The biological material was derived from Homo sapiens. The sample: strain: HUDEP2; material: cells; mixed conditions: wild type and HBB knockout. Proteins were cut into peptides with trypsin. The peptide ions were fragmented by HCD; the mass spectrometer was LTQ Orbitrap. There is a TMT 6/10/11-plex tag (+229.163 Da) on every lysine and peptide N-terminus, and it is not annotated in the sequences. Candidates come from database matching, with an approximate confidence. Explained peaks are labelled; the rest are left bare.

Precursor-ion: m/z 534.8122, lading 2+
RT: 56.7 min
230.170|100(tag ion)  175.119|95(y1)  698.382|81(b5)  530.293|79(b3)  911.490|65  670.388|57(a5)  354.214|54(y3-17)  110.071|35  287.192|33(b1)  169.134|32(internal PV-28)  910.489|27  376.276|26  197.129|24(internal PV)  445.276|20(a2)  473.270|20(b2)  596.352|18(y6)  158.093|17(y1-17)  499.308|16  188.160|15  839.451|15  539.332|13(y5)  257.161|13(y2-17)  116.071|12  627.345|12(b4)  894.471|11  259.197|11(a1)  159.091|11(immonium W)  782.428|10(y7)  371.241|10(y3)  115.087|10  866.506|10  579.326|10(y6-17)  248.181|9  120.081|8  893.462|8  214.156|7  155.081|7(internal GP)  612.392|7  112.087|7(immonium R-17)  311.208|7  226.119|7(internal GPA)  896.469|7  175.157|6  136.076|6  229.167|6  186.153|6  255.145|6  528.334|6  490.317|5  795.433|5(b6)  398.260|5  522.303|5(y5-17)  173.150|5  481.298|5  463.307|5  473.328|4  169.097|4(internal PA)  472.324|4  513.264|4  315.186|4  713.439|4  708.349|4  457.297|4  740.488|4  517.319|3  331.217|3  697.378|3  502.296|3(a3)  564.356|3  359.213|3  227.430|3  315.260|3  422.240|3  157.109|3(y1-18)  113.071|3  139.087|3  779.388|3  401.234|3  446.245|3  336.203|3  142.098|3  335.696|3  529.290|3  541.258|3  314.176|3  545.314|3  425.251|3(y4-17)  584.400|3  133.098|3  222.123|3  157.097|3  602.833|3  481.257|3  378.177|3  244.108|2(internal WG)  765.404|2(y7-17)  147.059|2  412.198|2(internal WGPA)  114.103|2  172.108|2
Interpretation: GWGPAPVR
How sure: 99%
Modified residues: only the fixed ones; Explained intensity: 62%; Bond coverage: 7 of 7; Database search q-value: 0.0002; From protein: Zinc finger FYVE domain-containing protein 1 (ZFYVE1, Q9HBF4); Location: 642-649; Precursor neutral mass: 1067.610 Da; Residues whose order the peaks leave open: none